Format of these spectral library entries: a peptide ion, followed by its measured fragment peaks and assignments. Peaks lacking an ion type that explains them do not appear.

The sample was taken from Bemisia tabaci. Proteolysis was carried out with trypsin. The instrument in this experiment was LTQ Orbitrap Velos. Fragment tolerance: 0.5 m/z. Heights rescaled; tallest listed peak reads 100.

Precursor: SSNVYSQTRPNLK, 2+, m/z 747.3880
471.34 49 y_4
534.19 7 b_5-NH3
551.28 9 b_5
553.87 31 y_9++
603.37 22 y_10++
627.30 27 y_5
660.54 45 y_11++
694.86 7 y_12-H2O++
710.43 8 y_6-H2O
728.43 43 y_6
738.53 89 precursor-H2O++
856.40 19 y_7
857.51 11 y_7 M+1
925.46 11 y_8-H2O
943.39 99 y_8
944.45 44 y_8 M+1
1023.31 85 b_9
1024.28 17 b_9 M+1
1088.59 9 y_9-H2O
1089.52 14 y_9-NH3
1090.42 9 y_9-NH3 M+1
1106.43 100 y_9
1107.39 49 y_9 M+1
1205.51 9 y_10
1234.38 8 b_11
1347.54 15 b_12
1348.60 11 b_12 M+1
Estimated confidence: 99%